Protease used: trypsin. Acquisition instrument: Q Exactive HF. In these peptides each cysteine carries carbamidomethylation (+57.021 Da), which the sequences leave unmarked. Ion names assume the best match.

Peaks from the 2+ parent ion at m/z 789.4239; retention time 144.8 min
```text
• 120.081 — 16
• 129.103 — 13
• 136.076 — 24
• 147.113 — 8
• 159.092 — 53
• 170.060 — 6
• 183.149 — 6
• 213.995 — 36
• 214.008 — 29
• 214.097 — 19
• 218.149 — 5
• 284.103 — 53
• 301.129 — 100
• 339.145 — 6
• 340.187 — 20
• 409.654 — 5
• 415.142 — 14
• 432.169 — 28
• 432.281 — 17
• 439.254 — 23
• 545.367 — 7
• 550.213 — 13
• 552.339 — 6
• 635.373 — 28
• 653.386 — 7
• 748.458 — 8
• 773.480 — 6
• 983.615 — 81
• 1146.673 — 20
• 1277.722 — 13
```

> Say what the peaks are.
* 147.11 = y1 +K
* 218.15 = y2 +A
* 432.28 = y4 +TI
* 545.37 = y5 +I
* 773.48 = y7 +EV
* 983.62 = y9 +PI
* 1146.67 = y10 +Y
* 1277.72 = y11 +M
* 301.13 = b2 +WN
* 432.17 = b3 +M
* 129.10 = y1-H2O
* 284.10 = b2-NH3
* 415.14 = b3-NH3
* 340.19 = int PIE
* 439.25 = int PIEV
* 552.34 = int PIEVI
* 653.39 = int PIEVIT
* 136.08 = imm Y
* 159.09 = imm W

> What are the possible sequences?
- WNMYPIEVITIAK	very high

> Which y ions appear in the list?
y1, y2, y4, y5, y7, y9, y10 and y11.